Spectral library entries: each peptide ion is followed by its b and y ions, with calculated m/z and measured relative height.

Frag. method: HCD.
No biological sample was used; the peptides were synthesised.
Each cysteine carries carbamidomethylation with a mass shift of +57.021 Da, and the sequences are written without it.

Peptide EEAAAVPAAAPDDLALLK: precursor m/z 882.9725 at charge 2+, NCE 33
peak 1435.816 / 1 y15
peak 1364.778 / 3 y14
peak 1293.741 / 6 y13
peak 1194.673 / 100 y12
peak 1097.620 / 4 y11
peak 1026.583 / 7 y10
peak 955.546 / 9 y9
peak 884.509 / 20 y8
peak 787.456 / 1 y7
peak 672.429 / 5 y6
peak 647.374 / 1 y13²⁺
peak 597.840 / 3 y12²⁺
peak 571.272 / 5 b6
peak 557.402 / 7 y5
peak 472.204 / 21 b5
peak 444.318 / 3 y4
peak 401.167 / 13 b4
peak 373.281 / 2 y3
peak 330.130 / 14 b3
peak 260.197 / 2 y2
peak 259.092 / 7 b2
peak 147.113 / 2 y1

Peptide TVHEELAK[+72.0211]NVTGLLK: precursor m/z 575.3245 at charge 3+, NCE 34
peak 1094.548 / 9 b9
peak 980.505 / 10 b8
peak 944.578 / 19 y8
peak 789.430 / 8 b14²⁺
peak 780.389 / 66 b7
peak 744.461 / 84 y7
peak 709.352 / 63 b6
peak 630.419 / 45 y6
peak 597.312 / 9 b10²⁺
peak 596.267 / 64 b5
peak 547.777 / 8 b9²⁺
peak 531.350 / 82 y5
peak 472.792 / 15 y8²⁺
peak 467.225 / 24 b4
peak 430.302 / 36 y4
peak 338.182 / 27 b3
peak 260.197 / 55 y2
peak 201.123 / 18 b2
peak 187.144 / 5 y3²⁺
peak 147.113 / 100 y1

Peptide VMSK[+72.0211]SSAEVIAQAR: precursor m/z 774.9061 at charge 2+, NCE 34
peak 1449.737 / 2 y13
peak 1318.696 / 41 y12
peak 1231.664 / 15 y11
peak 1031.548 / 100 y10
peak 944.516 / 51 y9
peak 892.408 / 1 b8
peak 857.484 / 26 y8
peak 786.447 / 23 y7
peak 657.404 / 19 y6
peak 605.296 / 1 b5
peak 588.302 / 5 b11²⁺
peak 558.336 / 20 y5
peak 518.264 / 2 b4
peak 445.252 / 21 y4
peak 374.215 / 7 y3
peak 318.148 / 3 b3
peak 246.156 / 6 y2
peak 231.116 / 12 b2
peak 175.119 / 13 y1

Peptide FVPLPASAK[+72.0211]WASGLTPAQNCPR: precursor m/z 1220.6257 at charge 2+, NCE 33
peak 1113.547 / 47 y10
peak 1085.043 / 47 b20²⁺
peak 943.963 / 18 y17²⁺
peak 344.197 / 100 b3
peak 272.172 / 47 y2
peak 247.144 / 96 b2
peak 175.119 / 80 y1